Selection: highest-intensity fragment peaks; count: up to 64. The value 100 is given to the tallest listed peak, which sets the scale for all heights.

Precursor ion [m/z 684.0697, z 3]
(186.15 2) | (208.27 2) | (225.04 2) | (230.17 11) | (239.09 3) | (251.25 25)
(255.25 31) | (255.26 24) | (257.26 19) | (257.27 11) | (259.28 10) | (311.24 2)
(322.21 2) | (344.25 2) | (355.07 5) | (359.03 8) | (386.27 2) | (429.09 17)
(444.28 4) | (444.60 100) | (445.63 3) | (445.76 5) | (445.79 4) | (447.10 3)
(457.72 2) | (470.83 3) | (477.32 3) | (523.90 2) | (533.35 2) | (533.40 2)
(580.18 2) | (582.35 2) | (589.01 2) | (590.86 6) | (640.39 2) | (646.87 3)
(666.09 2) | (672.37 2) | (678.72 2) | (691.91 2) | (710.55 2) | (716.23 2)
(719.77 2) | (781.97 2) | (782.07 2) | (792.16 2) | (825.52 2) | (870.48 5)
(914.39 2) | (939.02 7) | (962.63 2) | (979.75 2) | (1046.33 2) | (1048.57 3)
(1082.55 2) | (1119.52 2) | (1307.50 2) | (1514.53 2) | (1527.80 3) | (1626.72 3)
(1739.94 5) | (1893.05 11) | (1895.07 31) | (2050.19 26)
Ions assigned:
ion	m/z
precursor	2050.19
whole tag	230.17
b6(2+)	590.86
y5	870.48
b7-NH3(2+)	646.87
y2	477.32
b1	386.27
y7	1082.55
y3	640.39
b6-NH3(2+)	582.35
b5(2+)	533.35
Match: [TMT6plex]-RK[TMT6plex]PQPDETYTK[TMT6plex] (fairly confident, 90%)
Theoretical neutral mass: 2049.1827 Da
Precursor mass error: +2.2 ppm
Explained intensity: 14%
Backbone bonds with an ion: 6 of 10
Source protein: Glutathione S-transferase (A0A3Q2GP25)
Organism: Cyprinodon variegatus

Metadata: In terms of species, the sample is from Cyprinodon variegatus. Recorded for this sample: run type: fraction series; material: liver; sex: male; TMT mix: 5 ethinyl estradiol 100 ng/L pools and 5 solvent control (DMSO) pools; time: 7 days exposure. Protein digestion was performed with trypsin. Spectra were acquired on LTQ Orbitrap Elite.